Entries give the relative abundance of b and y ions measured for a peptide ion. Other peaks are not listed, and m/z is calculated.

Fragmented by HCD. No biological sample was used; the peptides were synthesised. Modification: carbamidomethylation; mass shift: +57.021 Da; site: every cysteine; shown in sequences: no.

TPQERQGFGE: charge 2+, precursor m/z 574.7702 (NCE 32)
148.06/10 (y1)|199.11/14 (b2)|205.08/24 (y2)|501.24/9 (b9++)|524.25/100 (y9++)|612.31/7 (b5)|693.33/16 (y6)|797.39/6 (b7)|822.37/36 (y7)|944.46/16 (b8)
950.43/50 (y8)|1047.49/16 (y9)

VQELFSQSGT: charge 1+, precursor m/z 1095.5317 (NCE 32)
177.09/2 (y2)|228.13/53 (b2)|264.12/3 (y3)|357.18/100 (b3)|392.18/8 (y4)|470.26/41 (b4)|479.21/7 (y5)|617.33/16 (b5)|626.28/6 (y6)|704.36/8 (b6)
739.36/3 (y7)|832.42/3 (b7)|919.45/3 (b8)

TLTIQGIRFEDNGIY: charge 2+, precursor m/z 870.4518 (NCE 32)
182.08/34 (y1)|215.14/100 (b2)|295.17/13 (y2)|316.19/73 (b3)|352.19/1 (y3)|429.27/9 (b4)|557.33/3 (b5)|614.35/4 (b6)|637.84/4 (b11++)|694.86/4 (b12++)
723.37/23 (b13++)|727.43/1 (b7)|779.91/1 (b14++)|883.54/19 (b8)|1013.47/23 (y8)|1030.60/6 (b9)|1126.55/6 (y9)|1159.65/16 (b10)|1183.57/50 (y10)|1274.67/24 (b11)
1311.63/39 (y11)|1388.72/10 (b12)|1424.72/17 (y12)|1445.74/82 (b13)|1525.76/21 (y13)|1558.82/4 (b14)

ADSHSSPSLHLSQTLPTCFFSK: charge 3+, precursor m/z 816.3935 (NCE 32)
147.11/15 (y1)|187.07/11 (b2)|234.14/24 (y2)|381.21/8 (y3)|411.16/19 (b4)|498.19/11 (b5)|510.23/44 (b10++)|528.28/8 (y4)|566.77/9 (b11++)|585.23/12 (b6)
610.29/18 (b12++)|674.32/11 (b13++)|688.31/13 (y5)|724.84/19 (b14++)|882.40/32 (b9)|886.41/100 (y7)|975.49/8 (y17++)|999.50/15 (y8)|1019.01/13 (y18++)|1019.45/8 (b10)
1100.54/12 (y9)|1132.54/9 (b11)|1315.64/32 (y11)

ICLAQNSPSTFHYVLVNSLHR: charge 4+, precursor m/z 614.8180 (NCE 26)
175.12/8 (y1)|274.12/39 (b2)|312.18/5 (y2)|313.67/4 (y5++)|387.21/13 (b3)|458.24/12 (b4)|512.29/7 (y4)|550.81/6 (y9++)|557.30/29 (y14+++)|586.30/17 (b5)
626.34/19 (y5)|667.01/7 (y17+++)|690.69/6 (y18+++)|692.88/6 (y11++)|700.34/11 (b6)|725.41/8 (y6)|728.38/12 (y19+++)|743.40/8 (y12++)|781.73/9 (y20+++)|786.92/13 (y13++)
809.89/6 (b14++)|835.44/100 (y14++)|838.49/9 (y7)|878.96/18 (y15++)|935.98/28 (y16++)|1000.01/5 (y17++)|1035.53/4 (y18++)|1100.62/5 (y9)|1237.68/3 (y10)

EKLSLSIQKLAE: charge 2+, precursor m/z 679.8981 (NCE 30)
148.06/29 (y1)|219.10/51 (y2)|258.14/37 (b2)|332.18/10 (y3)|371.23/100 (b3)|458.26/31 (b4)|460.28/49 (y4)|570.85/39 (b10++)|571.34/39 (b5)|588.34/44 (y5)
606.37/51 (b11++)|615.38/32 (y11++)|658.38/14 (b6)|701.42/22 (y6)|788.45/68 (y7)|899.52/22 (b8)|901.54/24 (y8)|988.57/69 (y9)|1027.61/17 (b9)|1101.65/54 (y10)
1140.70/12 (b10)

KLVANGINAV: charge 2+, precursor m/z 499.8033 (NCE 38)
118.09/77 (y1)|189.12/52 (y2)|242.19/18 (b2)|263.67/7 (b5++)|292.18/8 (b6++)|303.17/5 (y3)|341.25/34 (b3)|412.29/28 (b4)|526.33/10 (b5)|583.36/100 (b6)
696.44/43 (b7)|810.48/44 (b8)|881.52/7 (b9)

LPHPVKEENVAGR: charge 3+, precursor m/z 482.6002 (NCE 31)
175.12/8 (y1)|211.14/6 (b2)|232.14/5 (y2)|303.18/28 (y3)|348.20/10 (b3)|402.25/9 (y4)|451.74/18 (y8++)|501.27/7 (y9++)|516.29/12 (y5)|544.32/2 (b5)
549.80/100 (y10++)|618.33/18 (y11++)|645.33/8 (y6)|666.85/4 (y12++)|774.37/12 (y7)|902.47/12 (y8)|1001.54/4 (y9)|1098.59/6 (y10)